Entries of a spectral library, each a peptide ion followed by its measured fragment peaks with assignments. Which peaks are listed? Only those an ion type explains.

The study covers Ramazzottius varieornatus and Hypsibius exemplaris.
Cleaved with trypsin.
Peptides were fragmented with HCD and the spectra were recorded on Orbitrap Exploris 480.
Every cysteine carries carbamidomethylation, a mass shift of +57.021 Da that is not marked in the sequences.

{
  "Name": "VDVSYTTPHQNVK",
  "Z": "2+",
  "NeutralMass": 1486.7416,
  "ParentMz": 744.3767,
  "mz_values": [722.394,924.490,1174.585,215.103,1087.551,823.443,187.108,314.171,383.192,587.796,488.283,401.204,625.344,302.135,576.291,637.328,223.108,284.125,1273.647,363.177,360.225,544.281,251.103,235.118,334.141,465.200,471.259,1388.695,705.369,1157.566,361.702,578.792,1156.574,246.182,694.847,352.152,477.219,1070.525,805.437,906.477,1341.641,1242.578,1000.477,546.254],
  "intensity_values": [100,65,60,50,41,37,26,18,18,16,14,14,13,12,12,12,10,10,10,8,8,7,7,7,6,6,6,6,6,6,5,5,5,5,5,4,4,4,4,4,4,4,4,3],
  "annotation": ["y6","y8","y10","b2","y9","y7","a2","b3","b4-H2O","y10++","y4","b4","y5","internal DVS","internal PHQNV","y11++","internal SY-CO","internal DVS-H2O","y11","internal PHQ","y3","y9++","internal SY","internal PH","internal SYT-H2O","internal DVSY","y4-NH3","y12","y6-NH3","y10-NH3","y6++","y10-H2O++","y10-H2O","y2","y12++","internal SYT","internal PHQN","y9-NH3","y7-H2O","y8-H2O","b12","b11","b9","b5-H2O"]
}
Estimated confidence: 0.99

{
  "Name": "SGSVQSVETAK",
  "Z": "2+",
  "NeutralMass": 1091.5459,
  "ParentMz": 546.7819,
  "mz_values": [762.398,634.341,745.373,232.093,214.083,313.149,159.112,861.470,145.061,448.241,319.198,744.392,117.066,187.108,948.502,130.086,303.167,129.103,331.160,372.699,147.113,218.151,228.134,465.751,430.232],
  "intensity_values": [100,89,65,62,39,32,31,28,26,25,24,24,18,15,14,14,13,13,12,11,11,10,8,8,8],
  "annotation": ["y7","y6","y7-NH3","b3","b3-H2O","b4-H2O","internal SV-CO","y8","b2","y4","y3","y7-H2O","a2","internal SV","y9","y1-NH3","a4","y1-H2O","b4","y7-H2O++","y1","y2","internal VQ","y9-H2O++","y4-H2O"]
}
Estimated confidence: 0.99

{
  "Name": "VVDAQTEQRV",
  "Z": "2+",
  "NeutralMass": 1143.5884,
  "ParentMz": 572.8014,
  "mz_values": [946.459,171.149,831.430,199.144,632.337,760.392,314.172,402.244,1045.522,929.430,531.287,928.452,743.367,274.189,215.102,742.382,315.131,159.076,385.212,814.400,414.201,200.103,464.734,615.312,187.072],
  "intensity_values": [100,69,28,27,22,20,16,10,9,7,7,6,5,4,3,3,3,3,3,2,2,2,2,2,2],
  "annotation": ["y8","a2","y7","b2","y5","y6","b3","y3","y9","y8-NH3","y4","y8-H2O","b7","y2","internal VD","y6-H2O","internal DAQ","internal DA-CO","b4","y7-NH3","internal VDAQ","internal AQ","y8-H2O++","y5-NH3","internal DA"]
}
Estimated confidence: 0.99